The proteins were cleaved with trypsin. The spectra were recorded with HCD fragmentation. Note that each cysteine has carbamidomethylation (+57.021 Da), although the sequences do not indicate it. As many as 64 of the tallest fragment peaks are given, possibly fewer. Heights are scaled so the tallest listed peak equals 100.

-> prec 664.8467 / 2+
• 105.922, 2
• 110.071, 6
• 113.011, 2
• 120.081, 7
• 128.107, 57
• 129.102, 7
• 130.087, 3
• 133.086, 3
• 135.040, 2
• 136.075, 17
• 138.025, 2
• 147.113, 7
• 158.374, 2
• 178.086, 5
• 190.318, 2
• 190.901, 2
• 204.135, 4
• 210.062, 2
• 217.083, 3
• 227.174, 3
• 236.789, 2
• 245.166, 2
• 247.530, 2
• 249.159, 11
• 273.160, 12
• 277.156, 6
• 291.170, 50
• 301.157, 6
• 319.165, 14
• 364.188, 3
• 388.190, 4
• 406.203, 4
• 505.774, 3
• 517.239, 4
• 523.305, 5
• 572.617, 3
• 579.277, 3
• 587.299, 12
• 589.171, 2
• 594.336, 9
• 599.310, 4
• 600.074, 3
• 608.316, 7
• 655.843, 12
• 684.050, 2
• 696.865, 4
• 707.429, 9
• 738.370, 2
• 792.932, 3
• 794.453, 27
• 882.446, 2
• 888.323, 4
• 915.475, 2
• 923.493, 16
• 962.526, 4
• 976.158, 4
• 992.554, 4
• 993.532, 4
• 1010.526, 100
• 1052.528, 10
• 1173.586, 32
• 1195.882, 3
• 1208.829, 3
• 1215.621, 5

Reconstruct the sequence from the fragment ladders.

A precursor at m/z 664.8467 with charge 2+ means a neutral mass of 1327.679 Da.

The y-ion series, read from the C-terminus, with a start of 19.018 (water plus a proton):
y1 147.113: +128.095 = K
y2 204.135: +57.022 = G
y4 523.305: +319.170 = a gap that could be R + Y
y5 594.336: +71.031 = A
y6 707.429: +113.093 = L/I
y7 794.453: +87.024 = S
y8 923.493: +129.040 = E
y9 1010.526: +87.033 = S
y10 1173.586: +163.060 = Y
Difference between MH+ and the last y ion: 155.10 = L/I with the terminal +42.01

b ladder (N-terminus first), start = proton (1.007):
b? 319.165: +318.158 = a gap, left open
b? 406.203: +87.038 = S

Result: [Acetyl]-LYSESLA(319.170 Da)GK, incomplete where a mass is shown. L = Leu or Ile.

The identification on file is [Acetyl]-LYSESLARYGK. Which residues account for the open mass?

319.170 Da is RY, whose residues add up to 319.164.
Its calculated mass is 1327.677 Da, and the precursor gives 1327.679.

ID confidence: 99%
Fragment annotation: 147.113 [y1], 204.135 [y2], 523.305 [y4], 594.336 [y5], 707.429 [y6], 794.453 [y7], 923.493 [y8], 1010.526 [y9], 505.774 [y9(2+)], 1173.586 [y10], 587.299 [y10(2+)], 319.165 [b2], 406.203 [b3], 129.102 [y1-H2O], 130.087 [y1-NH3], 301.157 [b2-H2O], 388.190 [b3-H2O], 517.239 [b4-H2O], 128.107 [a1], 291.170 [a2], 655.843 [p-H2O(2+)], 217.083 [SE internal], 136.075 [imm. Y]